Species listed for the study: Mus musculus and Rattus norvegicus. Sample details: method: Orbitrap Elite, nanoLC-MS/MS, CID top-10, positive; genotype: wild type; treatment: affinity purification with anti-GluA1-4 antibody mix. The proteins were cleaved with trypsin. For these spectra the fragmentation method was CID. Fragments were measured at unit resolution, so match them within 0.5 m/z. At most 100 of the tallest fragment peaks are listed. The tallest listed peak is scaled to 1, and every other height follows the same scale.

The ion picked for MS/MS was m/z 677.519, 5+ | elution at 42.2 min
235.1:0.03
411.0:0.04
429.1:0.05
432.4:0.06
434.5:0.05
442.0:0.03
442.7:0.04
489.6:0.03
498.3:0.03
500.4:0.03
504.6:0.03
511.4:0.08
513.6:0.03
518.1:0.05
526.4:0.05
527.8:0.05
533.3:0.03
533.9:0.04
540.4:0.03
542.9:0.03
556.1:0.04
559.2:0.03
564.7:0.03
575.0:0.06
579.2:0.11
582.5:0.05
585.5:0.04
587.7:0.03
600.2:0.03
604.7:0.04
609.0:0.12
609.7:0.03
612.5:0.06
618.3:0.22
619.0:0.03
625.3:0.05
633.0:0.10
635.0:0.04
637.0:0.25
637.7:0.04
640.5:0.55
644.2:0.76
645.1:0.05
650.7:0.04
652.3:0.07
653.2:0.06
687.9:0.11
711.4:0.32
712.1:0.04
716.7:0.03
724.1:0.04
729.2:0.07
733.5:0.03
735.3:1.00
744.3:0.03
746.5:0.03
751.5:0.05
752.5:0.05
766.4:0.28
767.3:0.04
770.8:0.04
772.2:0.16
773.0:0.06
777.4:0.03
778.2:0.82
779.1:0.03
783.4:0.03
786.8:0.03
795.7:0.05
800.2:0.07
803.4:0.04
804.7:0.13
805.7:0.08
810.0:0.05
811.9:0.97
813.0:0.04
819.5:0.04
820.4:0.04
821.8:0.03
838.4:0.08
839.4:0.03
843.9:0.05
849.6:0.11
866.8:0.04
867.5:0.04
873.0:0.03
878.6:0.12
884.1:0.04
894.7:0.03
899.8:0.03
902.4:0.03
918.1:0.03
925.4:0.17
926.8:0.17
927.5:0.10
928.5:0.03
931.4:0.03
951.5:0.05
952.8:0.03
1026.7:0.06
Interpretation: APHWTSASLTEAAAHPHSPEMKDQGGAGEGLSR
Estimated confidence: near certain, 99%
PTMs: none; Molecular formula: C143H219N45O49S; Share of listed intensity explained: 47%; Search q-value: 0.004; Taxon: Mus musculus; Measured neutral mass: 3382.559 Da; Order not fixed by the main ion series: A1-A7, A13-Q24, G26-A27, G28-E29, G30-R33
Peak assignments:
| m/z | ion |
|---|---|
| 432.4 | y4 |
| 618.3 | y6 |
| 687.9 | y20(3+) or b20-18(3+) |
| 711.4 | y21(3+) |
| 735.3 | y22(3+) |
| 746.5 | y8 |
| 751.5 | b7 |
| 766.4 | b15(2+) or y15(2+) |
| 772.2 | y23-18(3+) |
| 778.2 | y23(3+) |
| 803.4 | y9 |
| 811.9 | y24(3+) |
| 838.4 | b8 |
| 839.4 | b8 iso1 |
| 849.6 | y25(3+) |
| 878.6 | y17(2+) or y26(3+) |
| 926.8 | y18(2+) or b18(2+) |
| 951.5 | b9 |